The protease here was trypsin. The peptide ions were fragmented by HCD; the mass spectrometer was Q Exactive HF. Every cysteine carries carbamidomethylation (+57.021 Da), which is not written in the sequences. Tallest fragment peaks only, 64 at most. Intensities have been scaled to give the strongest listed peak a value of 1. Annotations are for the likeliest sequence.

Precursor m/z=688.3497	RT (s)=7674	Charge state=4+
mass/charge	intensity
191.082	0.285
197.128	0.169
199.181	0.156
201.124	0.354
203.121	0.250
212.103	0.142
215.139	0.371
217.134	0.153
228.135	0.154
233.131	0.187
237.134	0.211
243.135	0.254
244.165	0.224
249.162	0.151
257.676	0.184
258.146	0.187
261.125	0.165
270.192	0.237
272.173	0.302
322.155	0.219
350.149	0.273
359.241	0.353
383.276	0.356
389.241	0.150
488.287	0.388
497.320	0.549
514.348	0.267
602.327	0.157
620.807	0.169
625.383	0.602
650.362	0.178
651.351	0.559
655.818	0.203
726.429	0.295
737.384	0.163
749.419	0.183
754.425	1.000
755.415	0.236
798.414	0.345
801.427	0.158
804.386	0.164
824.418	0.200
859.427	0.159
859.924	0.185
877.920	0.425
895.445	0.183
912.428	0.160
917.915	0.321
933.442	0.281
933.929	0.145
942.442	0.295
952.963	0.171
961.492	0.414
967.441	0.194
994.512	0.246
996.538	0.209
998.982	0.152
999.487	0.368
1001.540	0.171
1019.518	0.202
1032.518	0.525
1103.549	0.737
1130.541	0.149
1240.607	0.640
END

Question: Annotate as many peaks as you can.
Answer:
- y3+ +AIR, 359.24
- y4+ +E, 488.29
- y5+ +Y, 651.35
- y6+ +F, 798.41
- y7+ +Y, 961.49
- y8+ +A, 1032.52
- y9+ +A, 1103.55
- y10+ +H, 1240.61
- y10++, 620.81
- y13++ +ETH, 804.39
- y14++ +F, 877.92
- y15++ +E, 942.44
- y16++ +L, 998.98
- b2+ +RL, 270.19
- b3+ +L, 383.28
- b4+ +N, 497.32
- b4++, 249.16
- b5+ +Q, 625.38
- b6+ +E, 754.43
- b8+ +LE, 996.54
- b13++, 824.42
- b14++ +A, 859.92
- b15++ +A, 895.45
- b21+++, 859.43
- y15-H2O++, 933.44
- y15-NH3++, 933.93
- b6-NH3+, 737.38
- a6+, 726.43
- internal EL-CO, 215.14
- internal LN, 228.14
- internal EL, 243.14

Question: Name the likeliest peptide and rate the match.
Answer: {"RLLNQELEFETHHAAYFYEAIR": 0.99}